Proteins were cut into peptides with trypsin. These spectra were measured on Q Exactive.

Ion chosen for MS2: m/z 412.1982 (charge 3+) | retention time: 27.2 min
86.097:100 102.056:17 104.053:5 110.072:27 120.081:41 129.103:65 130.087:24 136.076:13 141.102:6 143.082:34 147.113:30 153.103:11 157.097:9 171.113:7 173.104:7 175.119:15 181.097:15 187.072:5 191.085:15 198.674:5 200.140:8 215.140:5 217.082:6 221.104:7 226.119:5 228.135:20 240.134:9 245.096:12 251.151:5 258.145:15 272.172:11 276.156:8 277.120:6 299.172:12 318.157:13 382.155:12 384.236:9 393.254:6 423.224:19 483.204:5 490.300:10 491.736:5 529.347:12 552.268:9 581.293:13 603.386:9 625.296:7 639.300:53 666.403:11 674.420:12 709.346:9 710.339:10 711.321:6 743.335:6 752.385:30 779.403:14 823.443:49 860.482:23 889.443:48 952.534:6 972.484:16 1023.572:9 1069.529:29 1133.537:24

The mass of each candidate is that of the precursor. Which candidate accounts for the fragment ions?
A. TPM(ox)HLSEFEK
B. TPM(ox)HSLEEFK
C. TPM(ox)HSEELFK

Final answer: A, TPM(ox)HLSEFEK. b and y ions with a match: 9 for A, 7 for B and 5 for C.

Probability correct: 99%
Assigned peaks: [(86.10, "immonium L/I"), (102.06, "immonium E"), (104.05, "immonium M"), (110.07, "immonium H"), (120.08, "immonium F"), (129.10, "y1-18"), (130.09, "y1-17"), (147.11, "y1"), (171.11, "a2"), (181.10, "b2-18"), (217.08, "int. SE"), (245.10, "int. PM(ox)"), (251.15, "int. HL"), (258.15, "y2-18"), (276.16, "y2"), (277.12, "int. EF"), (382.16, "int. PM(ox)H"), (423.22, "y3"), (483.20, "b4"), (552.27, "y4"), (639.30, "y5"), (752.39, "y6"), (889.44, "y7"), (972.48, "y8-64"), (1069.53, "y9-64"), (1133.54, "y9")]